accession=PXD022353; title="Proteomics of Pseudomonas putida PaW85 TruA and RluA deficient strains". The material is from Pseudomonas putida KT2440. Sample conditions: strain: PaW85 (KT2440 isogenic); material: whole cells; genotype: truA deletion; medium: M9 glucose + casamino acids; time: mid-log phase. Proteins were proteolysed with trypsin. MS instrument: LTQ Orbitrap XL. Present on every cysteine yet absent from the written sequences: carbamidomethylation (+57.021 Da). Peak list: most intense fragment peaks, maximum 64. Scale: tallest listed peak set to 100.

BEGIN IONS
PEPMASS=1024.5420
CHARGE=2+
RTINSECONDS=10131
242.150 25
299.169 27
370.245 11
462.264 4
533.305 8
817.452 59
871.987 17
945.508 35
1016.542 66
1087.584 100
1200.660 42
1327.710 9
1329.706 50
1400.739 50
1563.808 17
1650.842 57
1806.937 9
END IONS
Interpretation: LQGVSYAEIAAQGGGIASTVR [high]
Elemental formula: C88H146N26O30
Calculated monoisotopic mass: 2047.0698 Da
Precursor error: -0.2 ppm
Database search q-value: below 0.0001
Species: Pseudomonas putida
Measured neutral mass: 2047.069 Da
Residues the ladder does not order: L1-Q2, G13-I16, S18-R21
Assigned peaks: b2 = 242.150; b3 = 299.169; y4 = 462.264; y5 = 533.305; y9 = 817.452; y10 = 945.508; y11 = 1016.542; y12 = 1087.584; y13 = 1200.660; y14 = 1329.706; y15 = 1400.739; y16 = 1563.808; y17 = 1650.842; y19 = 1806.937